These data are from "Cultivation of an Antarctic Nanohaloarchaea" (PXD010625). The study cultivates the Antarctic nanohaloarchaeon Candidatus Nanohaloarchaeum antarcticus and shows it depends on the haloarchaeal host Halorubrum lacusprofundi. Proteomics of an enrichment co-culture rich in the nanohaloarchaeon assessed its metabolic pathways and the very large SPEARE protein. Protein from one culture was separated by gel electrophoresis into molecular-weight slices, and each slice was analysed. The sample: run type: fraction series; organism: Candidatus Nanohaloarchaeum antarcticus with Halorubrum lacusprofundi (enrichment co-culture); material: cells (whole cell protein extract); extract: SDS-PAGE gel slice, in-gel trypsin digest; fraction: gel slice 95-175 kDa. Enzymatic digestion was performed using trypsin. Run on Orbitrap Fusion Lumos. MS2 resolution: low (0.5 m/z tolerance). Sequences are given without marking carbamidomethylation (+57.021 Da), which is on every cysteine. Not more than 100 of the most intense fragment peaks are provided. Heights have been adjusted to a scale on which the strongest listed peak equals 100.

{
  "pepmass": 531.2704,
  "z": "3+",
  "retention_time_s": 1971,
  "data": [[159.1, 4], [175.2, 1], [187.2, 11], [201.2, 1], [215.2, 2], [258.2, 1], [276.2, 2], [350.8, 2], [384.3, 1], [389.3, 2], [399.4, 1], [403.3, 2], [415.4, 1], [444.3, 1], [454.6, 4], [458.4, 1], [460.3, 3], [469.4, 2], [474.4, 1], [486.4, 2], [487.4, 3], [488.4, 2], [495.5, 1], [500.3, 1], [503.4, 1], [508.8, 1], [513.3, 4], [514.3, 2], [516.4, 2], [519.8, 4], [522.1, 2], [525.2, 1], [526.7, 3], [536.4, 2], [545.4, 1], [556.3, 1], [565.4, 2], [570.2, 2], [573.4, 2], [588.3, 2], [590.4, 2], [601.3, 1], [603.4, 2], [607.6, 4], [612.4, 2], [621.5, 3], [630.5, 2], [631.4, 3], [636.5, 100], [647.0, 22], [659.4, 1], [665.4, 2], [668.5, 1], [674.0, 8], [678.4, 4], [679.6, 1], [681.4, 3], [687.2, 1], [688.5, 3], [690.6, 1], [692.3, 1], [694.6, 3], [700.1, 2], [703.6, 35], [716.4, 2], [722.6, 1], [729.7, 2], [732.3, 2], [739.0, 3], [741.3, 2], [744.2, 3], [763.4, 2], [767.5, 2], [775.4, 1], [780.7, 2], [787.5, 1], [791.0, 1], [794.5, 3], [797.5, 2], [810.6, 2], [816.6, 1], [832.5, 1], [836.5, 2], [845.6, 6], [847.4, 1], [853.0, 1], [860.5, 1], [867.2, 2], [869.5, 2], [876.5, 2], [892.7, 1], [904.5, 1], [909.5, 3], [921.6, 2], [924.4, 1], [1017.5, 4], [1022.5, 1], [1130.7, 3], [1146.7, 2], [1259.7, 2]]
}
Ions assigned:
ion	m/z
a2	159.1
b2	187.2
y2	276.2
y4	536.4
b5	570.2
y10++	647.0
y11++	703.6
y12++	739.0
y6	794.5
First choice: DALNRIDEEFIEK (99%)
Theoretical neutral mass: 1590.7890 Da
Explained intensity: 23%
Bonds covered: 7 of 12
Order taken from the database: N4-R5, I6-D7, F10-I11, E12-K13